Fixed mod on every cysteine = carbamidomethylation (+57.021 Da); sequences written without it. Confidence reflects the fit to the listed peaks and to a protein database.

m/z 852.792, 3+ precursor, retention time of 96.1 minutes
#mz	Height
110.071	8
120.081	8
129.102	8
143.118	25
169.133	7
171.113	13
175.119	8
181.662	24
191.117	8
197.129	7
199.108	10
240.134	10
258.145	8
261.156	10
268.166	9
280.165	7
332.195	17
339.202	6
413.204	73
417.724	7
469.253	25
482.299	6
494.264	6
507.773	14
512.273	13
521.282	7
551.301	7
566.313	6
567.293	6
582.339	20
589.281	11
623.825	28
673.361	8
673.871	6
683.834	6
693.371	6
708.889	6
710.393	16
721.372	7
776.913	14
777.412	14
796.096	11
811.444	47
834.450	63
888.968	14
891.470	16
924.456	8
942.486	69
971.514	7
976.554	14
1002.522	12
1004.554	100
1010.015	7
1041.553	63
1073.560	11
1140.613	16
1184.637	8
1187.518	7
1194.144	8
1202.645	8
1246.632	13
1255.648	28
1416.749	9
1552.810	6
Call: GIPVATHASGIPTVDVVMTQLHAGGK
Reliability: high
Share of listed intensity explained: 75%; Bond coverage: 17 of 25; Species: Mycobacterium tuberculosis; Observed mass: 2555.354 Da
Fragment annotation:
m/z 110.07: H immonium
m/z 129.10: y1-H2O
m/z 143.12: a2
m/z 169.13: PV-CO internal
m/z 171.11: b2
m/z 197.13: PV internal
m/z 199.11: PT internal
m/z 240.13: SGI-H2O internal
m/z 258.15: SGI internal
m/z 261.16: y3
m/z 268.17: b3
m/z 332.20: y4
m/z 413.20: PTVD internal
m/z 417.72: b9^2
m/z 469.25: y5
m/z 512.27: y10-H2O^2
m/z 521.28: y10^2
m/z 551.30: b12^2
m/z 582.34: y6
m/z 693.37: y7-NH3
m/z 710.39: y7
m/z 776.91: y15^2
m/z 777.41: y15^2+i
m/z 796.10: y24^3
m/z 811.44: y8
m/z 834.45: b9
m/z 891.47: b10
m/z 942.49: y9
m/z 976.55: a11
m/z 1004.55: b11
m/z 1041.55: y10
m/z 1140.61: y11
m/z 1184.64: b13-H2O
m/z 1202.65: b13
m/z 1255.65: y12
m/z 1416.75: b15
m/z 1552.81: y15

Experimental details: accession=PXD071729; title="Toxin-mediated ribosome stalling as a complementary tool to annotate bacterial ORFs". This sample is of Mycobacterium tuberculosis H37Rv origin. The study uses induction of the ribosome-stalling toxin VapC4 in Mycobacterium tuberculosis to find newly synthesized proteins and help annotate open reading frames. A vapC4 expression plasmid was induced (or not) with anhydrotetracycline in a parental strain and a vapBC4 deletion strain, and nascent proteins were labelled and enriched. Digested with trypsin. Instrument: Orbitrap Eclipse.